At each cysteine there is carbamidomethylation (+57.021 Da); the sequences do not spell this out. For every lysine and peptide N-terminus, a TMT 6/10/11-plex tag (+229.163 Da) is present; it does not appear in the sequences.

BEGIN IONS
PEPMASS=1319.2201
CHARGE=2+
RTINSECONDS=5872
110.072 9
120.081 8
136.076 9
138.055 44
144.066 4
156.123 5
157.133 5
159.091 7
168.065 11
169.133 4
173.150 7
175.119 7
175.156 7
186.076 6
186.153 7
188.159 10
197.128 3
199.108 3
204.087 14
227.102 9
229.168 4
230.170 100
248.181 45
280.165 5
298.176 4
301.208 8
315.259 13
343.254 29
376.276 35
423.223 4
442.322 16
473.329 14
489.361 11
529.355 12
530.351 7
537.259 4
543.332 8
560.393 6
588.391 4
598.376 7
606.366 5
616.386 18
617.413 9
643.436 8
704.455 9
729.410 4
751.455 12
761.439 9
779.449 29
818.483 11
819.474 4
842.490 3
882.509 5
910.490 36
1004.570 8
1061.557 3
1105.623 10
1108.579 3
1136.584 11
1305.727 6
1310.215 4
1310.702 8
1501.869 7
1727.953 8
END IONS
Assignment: LVSSYMPEPVTVTWNSGALK [0.99]
Monoisotopic mass: 2636.4290 Da
Precursor error: -1.3 ppm
Explained intensity: 64%
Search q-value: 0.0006
Observed mass: 2636.426 Da
Order not shown by the fragments: P7-E8, P9-V10, T11-V12
Ion assignments:
ion	m/z
y1	376.28
y2	489.36
y3	560.39
y4	617.41
y5	704.46
y6	818.48
y7	1004.57
y8	1105.62
y10	1305.73
y12	1501.87
y14	1727.95
b1	343.25
b2	442.32
b3	529.36
b4	616.39
b5	779.45
b6	910.49
b8	1136.58
b4-H2O	598.38
b5-H2O	761.44
a1	315.26
a4	588.39
a5	751.46
precursor-H2O++	1310.22
precursor-NH3++	1310.70
internal-PV-CO	169.13
internal-PV	197.13
internal-PE-CO	199.11
internal-PE	227.10
internal-PVT-H2O	280.17
internal-PVT	298.18
internal-PEPV	423.22
immonium Y	136.08
immonium W	159.09
tag ion	230.17

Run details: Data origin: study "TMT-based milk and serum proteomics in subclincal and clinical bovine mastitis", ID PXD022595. Sample origin: Bos taurus. Conditions of this sample: material: serum. Proteolysis: trypsin. Spectra from Q Exactive.